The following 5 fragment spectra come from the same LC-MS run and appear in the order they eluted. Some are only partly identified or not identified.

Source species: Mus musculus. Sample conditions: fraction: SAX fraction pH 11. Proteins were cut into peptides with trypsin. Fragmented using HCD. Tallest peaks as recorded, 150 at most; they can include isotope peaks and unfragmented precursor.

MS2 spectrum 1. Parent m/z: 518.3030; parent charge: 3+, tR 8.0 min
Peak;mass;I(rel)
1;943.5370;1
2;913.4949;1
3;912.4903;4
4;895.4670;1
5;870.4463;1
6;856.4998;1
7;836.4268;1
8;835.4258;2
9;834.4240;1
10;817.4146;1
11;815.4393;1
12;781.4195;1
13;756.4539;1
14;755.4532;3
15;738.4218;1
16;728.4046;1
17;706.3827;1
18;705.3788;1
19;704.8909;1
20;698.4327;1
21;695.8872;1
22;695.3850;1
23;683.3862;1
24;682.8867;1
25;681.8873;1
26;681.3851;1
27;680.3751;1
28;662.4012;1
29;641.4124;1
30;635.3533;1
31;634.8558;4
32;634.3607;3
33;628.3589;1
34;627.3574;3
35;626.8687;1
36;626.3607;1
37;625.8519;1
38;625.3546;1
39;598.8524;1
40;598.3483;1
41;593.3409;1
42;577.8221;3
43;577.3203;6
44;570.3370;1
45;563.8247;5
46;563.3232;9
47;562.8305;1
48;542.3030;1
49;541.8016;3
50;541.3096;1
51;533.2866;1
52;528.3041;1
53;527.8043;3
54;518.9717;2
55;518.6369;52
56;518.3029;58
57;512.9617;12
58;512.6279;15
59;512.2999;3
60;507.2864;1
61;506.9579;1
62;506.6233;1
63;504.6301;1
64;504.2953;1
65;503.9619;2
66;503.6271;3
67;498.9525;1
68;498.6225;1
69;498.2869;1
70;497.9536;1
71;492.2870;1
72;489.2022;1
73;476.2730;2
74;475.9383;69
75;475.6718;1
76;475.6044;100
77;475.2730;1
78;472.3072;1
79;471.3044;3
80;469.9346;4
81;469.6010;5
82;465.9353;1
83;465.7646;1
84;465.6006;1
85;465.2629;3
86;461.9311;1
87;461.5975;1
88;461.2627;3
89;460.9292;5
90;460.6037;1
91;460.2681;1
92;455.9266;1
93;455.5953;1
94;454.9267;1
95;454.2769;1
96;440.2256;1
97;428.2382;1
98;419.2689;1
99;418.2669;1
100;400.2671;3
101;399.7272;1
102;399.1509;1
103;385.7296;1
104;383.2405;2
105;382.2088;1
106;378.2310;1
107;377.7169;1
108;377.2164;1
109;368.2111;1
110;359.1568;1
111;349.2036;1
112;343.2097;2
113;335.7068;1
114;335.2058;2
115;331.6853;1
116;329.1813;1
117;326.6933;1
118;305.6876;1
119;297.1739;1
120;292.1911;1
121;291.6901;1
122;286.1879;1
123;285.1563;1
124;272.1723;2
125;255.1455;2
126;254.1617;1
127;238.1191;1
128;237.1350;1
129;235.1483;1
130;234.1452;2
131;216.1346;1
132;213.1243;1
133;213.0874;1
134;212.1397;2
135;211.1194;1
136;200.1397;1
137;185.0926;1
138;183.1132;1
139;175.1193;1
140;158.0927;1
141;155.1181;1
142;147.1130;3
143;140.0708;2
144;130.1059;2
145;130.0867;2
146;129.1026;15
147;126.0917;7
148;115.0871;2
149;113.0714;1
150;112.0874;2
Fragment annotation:
immonium R-NH3: 112.09
y1-NH3: 158.09
y1: 175.12
y2-H2O: 254.16
y2-NH3: 255.15
y2: 272.17
y6-NH3²⁺: 326.69
y6²⁺: 335.21
y6²⁺ 13C: 335.71
b8²⁺: 378.23
b4-H2O: 382.21
y7²⁺: 399.73
y8²⁺: 428.24
precursor-H2O³⁺: 512.30
precursor-NH3³⁺: 512.63
precursor-NH3³⁺ 13C: 512.96
precursor³⁺: 518.30
precursor³⁺ 13C: 518.64
precursor³⁺ 13C2: 518.97
b7-NH3: 681.39
b7: 698.43
b8-NH3: 738.42
b8: 755.45
b8 13C: 756.45
y7-NH3: 781.42
y9-NH3: 895.47
y9: 912.49
y9 13C: 913.49
Leading candidate: TGQLLKGGEGARIPR
Estimated confidence: moderate, 75%
Could also be: KLQLNQSKNNIPR (very weak, 5%)

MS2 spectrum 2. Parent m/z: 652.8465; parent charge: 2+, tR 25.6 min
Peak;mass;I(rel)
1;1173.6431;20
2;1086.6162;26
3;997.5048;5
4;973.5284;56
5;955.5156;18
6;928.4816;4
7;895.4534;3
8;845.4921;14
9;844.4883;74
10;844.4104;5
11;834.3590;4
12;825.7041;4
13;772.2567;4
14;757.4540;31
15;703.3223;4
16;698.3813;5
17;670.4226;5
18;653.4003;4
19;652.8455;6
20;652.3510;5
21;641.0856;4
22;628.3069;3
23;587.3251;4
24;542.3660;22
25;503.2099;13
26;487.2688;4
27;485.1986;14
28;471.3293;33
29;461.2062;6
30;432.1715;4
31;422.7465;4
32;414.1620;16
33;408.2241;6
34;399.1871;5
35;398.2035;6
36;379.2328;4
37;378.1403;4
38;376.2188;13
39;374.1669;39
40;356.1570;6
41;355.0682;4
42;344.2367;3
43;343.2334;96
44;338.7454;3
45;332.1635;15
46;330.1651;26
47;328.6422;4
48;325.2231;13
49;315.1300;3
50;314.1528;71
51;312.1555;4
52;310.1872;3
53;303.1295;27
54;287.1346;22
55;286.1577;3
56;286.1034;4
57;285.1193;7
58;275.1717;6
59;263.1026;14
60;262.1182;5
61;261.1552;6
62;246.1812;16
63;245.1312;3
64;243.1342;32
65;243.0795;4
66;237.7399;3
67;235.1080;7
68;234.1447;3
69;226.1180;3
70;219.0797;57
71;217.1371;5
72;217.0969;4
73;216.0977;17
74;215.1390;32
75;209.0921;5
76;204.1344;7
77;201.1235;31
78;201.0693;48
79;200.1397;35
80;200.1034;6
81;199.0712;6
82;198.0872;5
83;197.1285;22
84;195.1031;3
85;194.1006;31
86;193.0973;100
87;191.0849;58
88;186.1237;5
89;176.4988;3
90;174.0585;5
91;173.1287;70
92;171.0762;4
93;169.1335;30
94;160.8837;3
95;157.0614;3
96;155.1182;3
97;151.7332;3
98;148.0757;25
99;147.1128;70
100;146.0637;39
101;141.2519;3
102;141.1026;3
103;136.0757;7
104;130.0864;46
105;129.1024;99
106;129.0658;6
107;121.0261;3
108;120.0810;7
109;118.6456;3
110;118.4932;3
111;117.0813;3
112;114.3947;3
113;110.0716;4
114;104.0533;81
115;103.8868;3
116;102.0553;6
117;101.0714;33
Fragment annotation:
immonium Q: 101.07
immonium E: 102.06
immonium M: 104.05
y1-H2O: 129.10
y1-NH3: 130.09
y1: 147.11
internal-PV-CO: 169.13
internal-SL-CO: 173.13
a2: 191.08
internal-PV: 197.13
internal-SQ-H2O: 198.09
internal-QA: 200.10
internal-AK: 200.14
b2-H2O: 201.07
internal-SL: 201.12
internal-LE-CO: 215.14
internal-SQ: 216.10
b2: 219.08
internal-LE: 243.13
y2: 246.18
internal-SSQ-H2O: 285.12
internal-SQA: 287.13
internal-SSQ: 303.13
internal-SLE-H2O: 312.16
b3-H2O: 314.15
y3-H2O: 325.22
internal-SLE: 330.17
b3: 332.16
y3: 343.23
y3 13C: 344.24
internal-SSQA: 374.17
y7²⁺: 379.23
y8²⁺: 422.75
internal-ESSQ: 432.17
b4: 461.21
y4: 471.33
y9²⁺: 487.27
y5: 542.37
y11²⁺: 587.33
precursor²⁺: 652.85
y6: 670.42
y7: 757.45
b8: 834.36
y8: 844.49
y8 13C: 845.49
y9-H2O: 955.52
y9: 973.53
y10: 1086.62
y11: 1173.64
Leading candidate: MSLESSQAKPVK
Estimated confidence: very strong, 99%
Could also be: -

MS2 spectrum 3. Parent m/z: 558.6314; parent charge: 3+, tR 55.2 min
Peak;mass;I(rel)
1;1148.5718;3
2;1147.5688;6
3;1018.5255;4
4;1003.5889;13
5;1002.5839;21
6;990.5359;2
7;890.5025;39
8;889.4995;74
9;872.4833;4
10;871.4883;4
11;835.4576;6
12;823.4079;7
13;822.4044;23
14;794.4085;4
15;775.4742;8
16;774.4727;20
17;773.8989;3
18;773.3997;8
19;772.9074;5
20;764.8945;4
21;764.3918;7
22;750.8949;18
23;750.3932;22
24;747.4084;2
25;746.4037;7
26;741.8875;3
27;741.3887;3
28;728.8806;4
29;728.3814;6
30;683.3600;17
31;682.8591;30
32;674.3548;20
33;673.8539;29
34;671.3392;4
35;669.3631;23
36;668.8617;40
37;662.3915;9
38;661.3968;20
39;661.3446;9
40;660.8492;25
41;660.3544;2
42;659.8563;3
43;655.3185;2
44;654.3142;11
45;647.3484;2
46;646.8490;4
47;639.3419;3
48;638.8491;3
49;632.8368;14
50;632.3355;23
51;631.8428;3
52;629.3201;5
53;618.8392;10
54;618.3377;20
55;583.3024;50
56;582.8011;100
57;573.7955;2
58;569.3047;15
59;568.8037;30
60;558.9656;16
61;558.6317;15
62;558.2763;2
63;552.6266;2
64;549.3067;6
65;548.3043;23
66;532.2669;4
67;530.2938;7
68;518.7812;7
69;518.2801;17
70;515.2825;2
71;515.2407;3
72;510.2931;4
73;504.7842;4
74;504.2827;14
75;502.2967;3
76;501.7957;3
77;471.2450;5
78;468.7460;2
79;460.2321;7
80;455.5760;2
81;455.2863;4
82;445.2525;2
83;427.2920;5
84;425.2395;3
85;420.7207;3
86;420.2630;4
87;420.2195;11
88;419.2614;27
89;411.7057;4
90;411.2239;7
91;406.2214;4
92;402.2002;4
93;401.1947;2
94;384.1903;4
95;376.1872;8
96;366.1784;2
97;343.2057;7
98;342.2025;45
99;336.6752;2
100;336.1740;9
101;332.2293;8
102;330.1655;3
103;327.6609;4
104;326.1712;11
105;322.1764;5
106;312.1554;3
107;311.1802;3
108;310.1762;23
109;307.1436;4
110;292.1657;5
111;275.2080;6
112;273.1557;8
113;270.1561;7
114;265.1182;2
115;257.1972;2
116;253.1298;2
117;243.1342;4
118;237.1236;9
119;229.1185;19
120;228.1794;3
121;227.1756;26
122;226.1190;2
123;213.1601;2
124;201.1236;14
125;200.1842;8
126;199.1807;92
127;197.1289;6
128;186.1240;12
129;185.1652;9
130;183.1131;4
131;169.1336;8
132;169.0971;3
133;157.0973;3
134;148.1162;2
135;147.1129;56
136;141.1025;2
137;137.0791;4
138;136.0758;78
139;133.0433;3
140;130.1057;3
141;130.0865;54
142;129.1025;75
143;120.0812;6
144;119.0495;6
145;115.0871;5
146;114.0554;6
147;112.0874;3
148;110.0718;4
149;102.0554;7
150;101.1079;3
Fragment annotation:
immonium K: 101.11
immonium E: 102.06
immonium R-NH3: 112.09
b1: 114.06
y1-H2O: 129.10
y1-NH3: 130.09
y1-H2O 13C: 130.11
immonium Y: 136.08
immonium Y 13C: 137.08
internal-PA-CO: 141.10
y1: 147.11
y1 13C: 148.12
internal-PA: 169.10
internal-PV-CO: 169.13
internal-VT-H2O: 183.11
internal-PV: 197.13
internal-VT: 201.12
internal-VE: 229.12
internal-TY-CO: 237.12
b2-NH3: 253.13
internal-TY: 265.12
b2: 270.16
y2-H2O: 292.17
y2: 310.18
y2 13C: 311.18
internal-EVT-H2O: 312.16
internal-PVE: 326.17
b5-NH3²⁺: 327.66
internal-EVT: 330.17
b5²⁺: 336.17
b5²⁺ 13C: 336.68
b6-NH3²⁺: 376.19
b3: 401.19
y3: 411.22
b7-NH3²⁺: 411.71
b7²⁺: 420.22
b7²⁺ 13C: 420.72
internal-PVEV: 425.24
b8-NH3²⁺: 460.23
b8²⁺: 468.75
y4: 510.29
b4: 515.24
b9²⁺: 518.28
b9²⁺ 13C: 518.78
precursor-H2O³⁺: 552.63
precursor³⁺: 558.63
precursor³⁺ 13C: 558.97
b10-H2O²⁺: 573.80
b10²⁺: 582.80
b10²⁺ 13C: 583.30
b11²⁺: 632.34
b11²⁺ 13C: 632.84
y5: 639.34
b5-NH3: 654.31
b5-NH3 13C: 655.32
b5: 671.34
b12-H2O²⁺: 673.85
b12-H2O²⁺ 13C: 674.35
b12²⁺: 682.86
b12²⁺ 13C: 683.36
b13²⁺: 764.39
b13²⁺ 13C: 764.89
b7-NH3: 822.40
b7-NH3 13C: 823.41
y7: 835.46
b9-NH3: 1018.53
b10-NH3: 1147.57
b10-NH3 13C: 1148.57
Leading candidate: [Acetyl]-ARMNRPAPVEVTYK
Estimated confidence: very strong, 99%
Could also be: -

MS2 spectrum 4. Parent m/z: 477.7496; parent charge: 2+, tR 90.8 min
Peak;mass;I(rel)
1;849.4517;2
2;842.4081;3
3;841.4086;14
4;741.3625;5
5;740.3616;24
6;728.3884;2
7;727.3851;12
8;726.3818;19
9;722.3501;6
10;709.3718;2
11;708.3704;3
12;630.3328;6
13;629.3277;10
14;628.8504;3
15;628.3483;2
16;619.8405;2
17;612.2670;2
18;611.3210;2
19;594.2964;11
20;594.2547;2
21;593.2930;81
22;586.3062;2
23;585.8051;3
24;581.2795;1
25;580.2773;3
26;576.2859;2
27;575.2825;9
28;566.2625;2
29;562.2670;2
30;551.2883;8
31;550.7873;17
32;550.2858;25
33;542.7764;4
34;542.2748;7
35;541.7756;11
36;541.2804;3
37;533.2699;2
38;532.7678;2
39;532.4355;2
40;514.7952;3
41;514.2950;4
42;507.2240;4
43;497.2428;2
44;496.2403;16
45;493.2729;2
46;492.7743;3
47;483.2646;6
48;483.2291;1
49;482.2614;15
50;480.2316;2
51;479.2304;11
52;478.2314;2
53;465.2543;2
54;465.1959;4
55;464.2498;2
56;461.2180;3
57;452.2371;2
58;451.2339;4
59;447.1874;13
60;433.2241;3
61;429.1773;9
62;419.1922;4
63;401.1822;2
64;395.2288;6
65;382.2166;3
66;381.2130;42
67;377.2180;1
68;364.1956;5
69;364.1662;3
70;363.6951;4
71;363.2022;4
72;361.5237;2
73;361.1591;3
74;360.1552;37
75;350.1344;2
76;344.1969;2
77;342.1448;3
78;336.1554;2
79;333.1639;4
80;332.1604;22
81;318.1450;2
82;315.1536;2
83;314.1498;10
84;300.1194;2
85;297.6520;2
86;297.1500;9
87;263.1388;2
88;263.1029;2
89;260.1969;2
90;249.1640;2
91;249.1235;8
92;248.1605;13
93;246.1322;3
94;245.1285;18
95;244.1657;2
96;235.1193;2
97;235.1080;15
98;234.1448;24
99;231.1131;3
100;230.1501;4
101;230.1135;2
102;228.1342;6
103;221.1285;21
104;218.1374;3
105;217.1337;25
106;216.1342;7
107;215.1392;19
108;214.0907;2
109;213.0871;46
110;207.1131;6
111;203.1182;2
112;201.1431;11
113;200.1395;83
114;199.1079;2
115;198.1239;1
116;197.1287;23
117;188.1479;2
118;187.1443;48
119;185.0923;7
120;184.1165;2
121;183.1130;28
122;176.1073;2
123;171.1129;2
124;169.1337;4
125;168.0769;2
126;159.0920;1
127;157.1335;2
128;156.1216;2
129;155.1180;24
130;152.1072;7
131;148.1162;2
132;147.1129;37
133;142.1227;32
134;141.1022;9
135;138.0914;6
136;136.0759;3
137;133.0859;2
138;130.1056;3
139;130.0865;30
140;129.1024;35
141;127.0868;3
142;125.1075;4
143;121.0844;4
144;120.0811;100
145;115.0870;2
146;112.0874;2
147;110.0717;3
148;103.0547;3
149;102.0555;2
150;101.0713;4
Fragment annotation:
immonium F: 120.08
immonium F 13C: 121.08
y1-H2O: 129.10
y1-NH3: 130.09
y1-H2O 13C: 130.11
y1: 147.11
y1 13C: 148.12
internal-PD-CO: 185.09
a2: 187.14
a2 13C: 188.15
b2-H2O: 197.13
internal-FS-CO: 207.11
internal-PD: 213.09
internal-PD 13C: 214.09
b2: 215.14
y2-H2O: 216.13
internal-FP-CO: 217.13
internal-FP-CO 13C: 218.14
internal-TF-CO: 221.13
internal-TF-H2O: 231.11
y2: 234.14
internal-FS: 235.11
internal-FP: 245.13
internal-FP 13C: 246.13
internal-TF: 249.12
internal-DF: 263.10
y5²⁺: 297.15
y5²⁺ 13C: 297.65
b3-H2O: 344.20
internal-DFS: 350.13
internal-FPD: 360.16
internal-FPD 13C: 361.16
y3-H2O: 363.20
y3: 381.21
y3 13C: 382.22
internal-PDFS: 447.19
y4-H2O: 478.23
y4: 496.24
y4 13C: 497.24
internal-FPDF: 507.22
y5-H2O: 575.28
y5-H2O 13C: 576.29
y5: 593.29
y5 13C: 594.30
y6-H2O: 722.35
y6: 740.36
y6 13C: 741.36
y7: 841.41
y7 13C: 842.41
Leading candidate: ITFPDFSK
Estimated confidence: very strong, 99%
Could also be: -

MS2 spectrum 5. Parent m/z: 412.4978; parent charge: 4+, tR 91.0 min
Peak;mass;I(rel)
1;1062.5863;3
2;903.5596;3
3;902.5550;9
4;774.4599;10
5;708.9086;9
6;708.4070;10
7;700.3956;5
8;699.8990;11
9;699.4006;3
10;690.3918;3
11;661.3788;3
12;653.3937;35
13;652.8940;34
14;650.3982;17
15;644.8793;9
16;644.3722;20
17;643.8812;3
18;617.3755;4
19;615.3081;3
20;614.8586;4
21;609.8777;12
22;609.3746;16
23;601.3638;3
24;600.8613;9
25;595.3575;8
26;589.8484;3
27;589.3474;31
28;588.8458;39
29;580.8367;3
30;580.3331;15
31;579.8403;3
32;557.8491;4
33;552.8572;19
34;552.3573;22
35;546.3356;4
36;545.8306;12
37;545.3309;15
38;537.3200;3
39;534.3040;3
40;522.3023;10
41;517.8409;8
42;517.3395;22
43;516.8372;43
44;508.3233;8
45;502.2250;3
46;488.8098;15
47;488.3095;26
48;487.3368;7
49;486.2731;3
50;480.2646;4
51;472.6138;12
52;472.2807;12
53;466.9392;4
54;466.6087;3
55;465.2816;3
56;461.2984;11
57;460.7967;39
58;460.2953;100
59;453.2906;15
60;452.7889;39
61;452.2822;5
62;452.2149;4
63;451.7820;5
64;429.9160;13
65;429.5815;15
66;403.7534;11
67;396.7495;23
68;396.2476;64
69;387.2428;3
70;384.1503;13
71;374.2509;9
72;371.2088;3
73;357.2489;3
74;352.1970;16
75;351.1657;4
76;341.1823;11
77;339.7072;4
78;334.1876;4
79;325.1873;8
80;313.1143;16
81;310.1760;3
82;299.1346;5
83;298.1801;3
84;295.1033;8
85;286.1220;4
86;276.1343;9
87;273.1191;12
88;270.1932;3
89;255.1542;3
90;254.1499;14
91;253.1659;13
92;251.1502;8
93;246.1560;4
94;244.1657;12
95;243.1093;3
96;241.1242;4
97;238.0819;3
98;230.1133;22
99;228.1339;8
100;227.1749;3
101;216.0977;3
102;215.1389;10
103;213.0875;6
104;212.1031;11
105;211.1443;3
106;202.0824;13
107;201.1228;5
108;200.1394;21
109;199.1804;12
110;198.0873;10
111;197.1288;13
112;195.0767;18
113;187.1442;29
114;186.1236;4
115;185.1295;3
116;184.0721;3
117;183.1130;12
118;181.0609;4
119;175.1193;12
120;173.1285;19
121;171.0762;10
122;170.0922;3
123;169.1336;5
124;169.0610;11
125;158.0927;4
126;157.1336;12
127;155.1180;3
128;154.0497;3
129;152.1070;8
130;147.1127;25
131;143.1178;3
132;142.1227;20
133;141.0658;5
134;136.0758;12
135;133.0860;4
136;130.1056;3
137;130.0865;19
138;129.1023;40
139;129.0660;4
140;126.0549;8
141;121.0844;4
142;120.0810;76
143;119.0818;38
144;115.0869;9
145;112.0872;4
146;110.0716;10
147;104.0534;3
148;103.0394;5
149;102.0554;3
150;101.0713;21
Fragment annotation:
immonium Q: 101.07
immonium R-NH3: 112.09
y1-H2O: 129.10
y1-NH3: 130.09
y1-H2O 13C: 130.11
immonium Y: 136.08
y1: 147.11
a2: 187.14
b2-H2O: 197.13
b2: 215.14
internal-SNA: 273.12
b3-H2O: 325.19
y3: 374.25
y6²⁺: 403.75
y7-NH3²⁺: 451.78
y7-NH3²⁺ 13C: 452.28
y7²⁺: 460.30
y7²⁺ 13C: 460.80
y7²⁺ 13C2: 461.30
y4: 487.34
y8-NH3²⁺: 508.32
y8²⁺: 516.84
y8²⁺ 13C: 517.34
y8²⁺ 13C2: 517.84
internal-ILRY: 546.34
y9²⁺: 552.36
y9²⁺ 13C: 552.86
y10-NH3²⁺: 600.86
y10-NH3²⁺ 13C: 601.36
y10²⁺: 609.37
y10²⁺ 13C: 609.88
b6: 615.31
y5: 650.40
y11²⁺: 652.89
y11²⁺ 13C: 653.39
y12-NH3²⁺: 708.41
y12-NH3²⁺ 13C: 708.91
y7-NH3: 902.56
y7-NH3 13C: 903.56
Leading candidate: ITQSNAILRYLARK
Estimated confidence: moderate, 70%
Could also be: ITQSNAILRYIARK (very weak, 30%)